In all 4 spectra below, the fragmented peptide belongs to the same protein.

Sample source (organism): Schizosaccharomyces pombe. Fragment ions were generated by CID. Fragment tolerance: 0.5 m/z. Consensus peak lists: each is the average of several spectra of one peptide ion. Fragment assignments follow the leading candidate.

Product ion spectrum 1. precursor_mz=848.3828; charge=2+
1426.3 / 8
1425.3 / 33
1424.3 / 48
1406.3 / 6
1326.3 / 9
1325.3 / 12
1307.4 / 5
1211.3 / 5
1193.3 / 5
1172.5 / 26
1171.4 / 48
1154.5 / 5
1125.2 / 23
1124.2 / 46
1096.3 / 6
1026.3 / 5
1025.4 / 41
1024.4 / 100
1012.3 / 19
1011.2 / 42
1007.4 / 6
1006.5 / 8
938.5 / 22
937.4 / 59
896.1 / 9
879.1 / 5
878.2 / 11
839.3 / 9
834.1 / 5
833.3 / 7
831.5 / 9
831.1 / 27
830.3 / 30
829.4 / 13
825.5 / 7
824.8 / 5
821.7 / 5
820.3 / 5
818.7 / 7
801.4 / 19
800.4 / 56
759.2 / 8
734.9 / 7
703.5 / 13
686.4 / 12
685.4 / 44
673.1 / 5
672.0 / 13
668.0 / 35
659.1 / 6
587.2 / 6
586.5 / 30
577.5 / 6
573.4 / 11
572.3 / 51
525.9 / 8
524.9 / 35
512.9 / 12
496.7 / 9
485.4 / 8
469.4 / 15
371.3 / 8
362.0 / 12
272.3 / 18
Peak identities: 272.3 [y(2) +PR], 371.3 [y(3) +V], 485.4 [y(4) +N], 572.3 [y(5) +S], 685.4 [y(6) +I], 800.4 [y(7) +D], 937.4 [y(8) +H], 469.4 [y(8)++], 1024.4 [y(9) +S], 512.9 [y(9)++], 1171.4 [y(10) +F], 586.5 [y(10)++], 668.0 [y(11)++ +Y], 703.5 [y(12)++ +A], 362.0 [b(3) +C(pyrocam)FA], 524.9 [b(4) +Y], 672.0 [b(5) +F], 759.2 [b(6) +S], 896.1 [b(7) +H], 1011.2 [b(8) +D], 1124.2 [b(9) +I], 1211.3 [b(10) +S], 1325.3 [b(11) +N], 1424.3 [b(12) +V], 1006.5 [y(9)-H2O], 1154.5 [y(10)-NH3], 878.2 [b(7)-H2O], 1193.3 [b(10)-H2O], 1307.4 [b(11)-H2O], 1406.3 [b(12)-H2O], 1096.3 [a(9)], 839.3 [p-H2O++], 525.9 [b(4) iso1], 573.4 [y(5) iso1], 673.1 [b(5) iso1], 686.4 [y(6) iso1], 801.4 [y(7) iso1], 879.1 [b(7)-H2O iso1], 938.5 [y(8) iso1], 1012.3 [b(8) iso1], 1025.4 [y(9) iso1], 1125.2 [b(9) iso1], 1172.5 [y(10) iso1], 1326.3 [b(11) iso1], 1425.3 [b(12) iso1]
First choice: C(pyrocam)FAYFSHDISNVPR (very strong)

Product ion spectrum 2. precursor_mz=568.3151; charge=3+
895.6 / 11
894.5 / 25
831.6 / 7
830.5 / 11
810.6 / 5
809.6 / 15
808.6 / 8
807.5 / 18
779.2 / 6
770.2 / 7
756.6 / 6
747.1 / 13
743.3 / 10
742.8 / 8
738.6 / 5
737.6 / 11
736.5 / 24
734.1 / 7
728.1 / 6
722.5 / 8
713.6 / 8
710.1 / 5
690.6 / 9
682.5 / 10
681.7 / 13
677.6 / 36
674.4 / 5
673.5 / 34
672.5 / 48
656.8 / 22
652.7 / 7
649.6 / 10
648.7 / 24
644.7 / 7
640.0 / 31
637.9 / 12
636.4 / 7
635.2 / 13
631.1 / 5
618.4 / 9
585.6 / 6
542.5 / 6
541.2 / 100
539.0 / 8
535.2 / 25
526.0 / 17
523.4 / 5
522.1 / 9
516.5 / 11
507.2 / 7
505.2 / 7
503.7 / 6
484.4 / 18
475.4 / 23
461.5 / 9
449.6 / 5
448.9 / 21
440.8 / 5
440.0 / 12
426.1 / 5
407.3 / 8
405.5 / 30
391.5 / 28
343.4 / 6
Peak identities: 407.3 [y(3) +M(ox)LK], 736.5 [y(6) +TLD], 807.5 [y(7) +A], 894.5 [y(8) +S], 516.5 [y(9)++ +H], 743.3 [y(13)++], 672.5 [b(6)], 809.6 [b(7) +H], 405.5 [b(7)++], 448.9 [b(8)++ +S], 484.4 [b(9)++ +A], 535.2 [b(10)++ +T], 722.5 [b(13)++ +LDM(ox)], 618.4 [y(5)-NH3], 677.6 [y(12)-H2O++], 440.0 [b(8)-H2O++], 475.4 [b(9)-H2O++], 526.0 [b(10)-H2O++], 640.0 [b(12)-H2O++], 713.6 [b(13)-H2O++], 737.6 [y(6) iso1], 808.6 [y(7) iso1], 810.6 [b(7) iso1], 895.6 [y(8) iso1]
First choice: AFLRAIHSATLDM(ox)LK (very strong)

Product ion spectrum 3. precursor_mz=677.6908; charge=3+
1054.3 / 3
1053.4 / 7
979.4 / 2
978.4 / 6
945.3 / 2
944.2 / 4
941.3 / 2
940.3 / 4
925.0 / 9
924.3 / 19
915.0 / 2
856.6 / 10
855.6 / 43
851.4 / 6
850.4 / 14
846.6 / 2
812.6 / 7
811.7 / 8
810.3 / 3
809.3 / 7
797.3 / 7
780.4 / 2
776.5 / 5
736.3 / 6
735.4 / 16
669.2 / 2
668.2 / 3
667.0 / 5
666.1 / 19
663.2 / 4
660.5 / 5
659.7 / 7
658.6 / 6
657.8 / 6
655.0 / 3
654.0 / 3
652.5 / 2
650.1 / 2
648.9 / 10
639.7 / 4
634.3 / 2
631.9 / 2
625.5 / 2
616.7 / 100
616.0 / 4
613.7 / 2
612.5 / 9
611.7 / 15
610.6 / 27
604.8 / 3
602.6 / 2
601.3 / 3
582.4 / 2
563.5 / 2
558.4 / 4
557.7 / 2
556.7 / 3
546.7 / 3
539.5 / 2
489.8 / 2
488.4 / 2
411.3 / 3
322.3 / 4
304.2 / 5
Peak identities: 735.4 [y(6)], 850.4 [y(7) +D], 978.4 [y(8) +K], 776.5 [y(13)++], 855.6 [y(15)++ +SA], 924.3 [y(16)++ +H], 616.7 [y(16)+++], 809.3 [b(8)], 940.3 [b(9) +M], 1053.4 [b(10) +L], 648.9 [b(12)++ +KD], 610.6 [y(16)-H2O+++ or y(16)-NH3+++], 736.3 [y(6) iso1], 810.3 [b(8) iso1], 851.4 [y(7) iso1], 941.3 [b(9) iso1], 979.4 [y(8) iso1], 1054.3 [b(10) iso1]
First choice: AIHSATLDMLKDPVQTYK (very strong)

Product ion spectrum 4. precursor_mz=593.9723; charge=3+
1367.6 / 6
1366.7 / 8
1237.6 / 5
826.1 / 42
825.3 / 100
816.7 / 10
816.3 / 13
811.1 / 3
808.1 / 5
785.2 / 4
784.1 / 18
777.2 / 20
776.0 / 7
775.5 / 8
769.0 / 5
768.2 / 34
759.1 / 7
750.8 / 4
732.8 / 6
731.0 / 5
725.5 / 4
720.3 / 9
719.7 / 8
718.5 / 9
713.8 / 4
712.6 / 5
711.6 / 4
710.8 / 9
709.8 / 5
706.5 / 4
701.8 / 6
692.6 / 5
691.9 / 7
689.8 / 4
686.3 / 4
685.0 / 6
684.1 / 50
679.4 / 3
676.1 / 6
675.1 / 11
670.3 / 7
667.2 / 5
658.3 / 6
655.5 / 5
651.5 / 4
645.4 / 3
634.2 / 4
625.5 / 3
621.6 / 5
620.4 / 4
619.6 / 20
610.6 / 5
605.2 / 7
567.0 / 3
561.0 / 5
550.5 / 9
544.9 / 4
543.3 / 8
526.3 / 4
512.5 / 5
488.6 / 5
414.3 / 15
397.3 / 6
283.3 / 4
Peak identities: 414.3 [y(4)], 543.3 [y(5) +E], 710.8 [y(13)++], 784.1 [y(14)++ +F], 706.5 [b(8)], 1237.6 [b(12)], 619.6 [b(12)++], 1366.7 [b(13) +E], 684.1 [b(13)++], 768.2 [b(15)++ +PA], 825.3 [b(16)++ +N], 397.3 [y(4)-NH3], 526.3 [y(5)-NH3], 675.1 [b(13)-H2O++], 816.3 [b(16)-H2O++ or b(16)-NH3++], 1367.6 [b(13) iso1]
First choice: GGVFSGNSLRYVEPANL (very strong)

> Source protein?
4-amino-5-hydroxymethyl-2-methylpyrimidine phosphate synthase (nmt1, P36597).

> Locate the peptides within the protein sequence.
AFLRAIHSATLDMLK (218-232), AIHSATLDMLKDPVQTYK (222-239), CFAYFSHDISNVPR (260-273), GGVFSGNSLRYVEPANL (330-346).

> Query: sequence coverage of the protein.
They account for 53 of the protein's 346 residues (15%).